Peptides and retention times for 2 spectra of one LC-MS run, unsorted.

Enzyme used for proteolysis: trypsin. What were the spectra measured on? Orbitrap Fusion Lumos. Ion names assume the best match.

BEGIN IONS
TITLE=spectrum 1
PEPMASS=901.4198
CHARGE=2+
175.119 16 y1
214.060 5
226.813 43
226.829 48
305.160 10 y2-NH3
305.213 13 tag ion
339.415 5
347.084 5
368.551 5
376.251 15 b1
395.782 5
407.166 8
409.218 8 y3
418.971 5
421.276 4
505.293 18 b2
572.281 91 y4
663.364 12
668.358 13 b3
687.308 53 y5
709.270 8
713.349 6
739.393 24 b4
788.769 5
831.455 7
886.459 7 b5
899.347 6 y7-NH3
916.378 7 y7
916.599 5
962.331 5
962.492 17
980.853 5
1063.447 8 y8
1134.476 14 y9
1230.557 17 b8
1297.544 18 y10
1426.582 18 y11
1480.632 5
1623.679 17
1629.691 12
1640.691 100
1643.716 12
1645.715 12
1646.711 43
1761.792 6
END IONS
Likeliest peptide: (tmtpro)-AEYAFNDDYSFR [confident]
Recorded at 67.0 min

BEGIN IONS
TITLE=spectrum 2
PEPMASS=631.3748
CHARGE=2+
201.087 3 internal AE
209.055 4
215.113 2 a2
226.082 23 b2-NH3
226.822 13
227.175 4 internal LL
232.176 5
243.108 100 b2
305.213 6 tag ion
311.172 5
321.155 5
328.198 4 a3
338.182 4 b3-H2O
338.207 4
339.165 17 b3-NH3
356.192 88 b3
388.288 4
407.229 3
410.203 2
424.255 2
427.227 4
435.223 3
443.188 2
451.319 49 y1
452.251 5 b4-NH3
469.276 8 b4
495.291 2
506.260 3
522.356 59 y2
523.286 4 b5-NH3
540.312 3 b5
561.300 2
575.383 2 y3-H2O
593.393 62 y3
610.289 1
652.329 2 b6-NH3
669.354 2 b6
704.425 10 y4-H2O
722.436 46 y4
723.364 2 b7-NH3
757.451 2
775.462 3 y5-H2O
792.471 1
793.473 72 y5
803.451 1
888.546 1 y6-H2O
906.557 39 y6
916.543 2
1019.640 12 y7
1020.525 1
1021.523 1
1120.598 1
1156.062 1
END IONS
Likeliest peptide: NQLLAEAAK(tmtpro) [confident]
Recorded at 50.3 min